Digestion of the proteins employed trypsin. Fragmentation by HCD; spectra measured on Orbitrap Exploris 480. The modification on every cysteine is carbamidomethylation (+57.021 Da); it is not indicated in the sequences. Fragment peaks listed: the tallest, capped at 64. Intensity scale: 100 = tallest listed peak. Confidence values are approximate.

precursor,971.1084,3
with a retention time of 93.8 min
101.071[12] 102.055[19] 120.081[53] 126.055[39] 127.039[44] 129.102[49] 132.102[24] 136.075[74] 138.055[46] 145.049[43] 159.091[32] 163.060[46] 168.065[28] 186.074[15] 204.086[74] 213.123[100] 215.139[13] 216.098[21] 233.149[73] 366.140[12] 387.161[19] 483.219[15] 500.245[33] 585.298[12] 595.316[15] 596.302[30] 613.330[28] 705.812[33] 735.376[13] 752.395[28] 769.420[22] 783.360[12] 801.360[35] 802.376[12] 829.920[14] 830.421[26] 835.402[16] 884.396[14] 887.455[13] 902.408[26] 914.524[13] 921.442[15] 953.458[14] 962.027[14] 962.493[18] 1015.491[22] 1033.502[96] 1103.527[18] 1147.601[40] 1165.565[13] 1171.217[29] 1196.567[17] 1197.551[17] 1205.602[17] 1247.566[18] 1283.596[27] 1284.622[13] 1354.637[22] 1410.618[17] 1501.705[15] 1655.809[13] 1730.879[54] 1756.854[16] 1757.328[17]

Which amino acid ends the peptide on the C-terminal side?
Leucine or isoleucine [L/I].

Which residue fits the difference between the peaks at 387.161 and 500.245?
The step is 113.084; leucine or isoleucine (L/I) has residue mass 113.084 and matches it.

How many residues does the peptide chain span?
Length: 26 residues.

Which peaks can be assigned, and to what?
102.055 immonium E, 120.081 immonium F, 132.102 y1, 136.075 immonium Y, 215.139 y2-18, 216.098 b2, 233.149 y2, 387.161 b4, 483.219 b5-17, 500.245 b5, 595.316 b6-18, 596.302 b6-17, 613.330 b6, 752.395 b8-17, 769.420 b8, 835.402 y7, 1015.491 y9-18, 1033.502 y9, 1196.567 y10, 1283.596 y11, 1354.637 y12, 1410.618 b13, 1501.705 y13

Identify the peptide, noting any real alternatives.
1. NTGNLLGVCGM[+15.9949]NYFASYPTKEESETL (secure)

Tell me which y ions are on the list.
y1, y2, y7, y9, y10, y11, y12 and y13.

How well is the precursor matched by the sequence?
The error is -0.6 ppm relative to the theoretical m/z of 971.1090.

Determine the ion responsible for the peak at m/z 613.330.
The identity of the m/z 613.330 peak is b6: the first 6 residues (NTGNLL), charge 1+.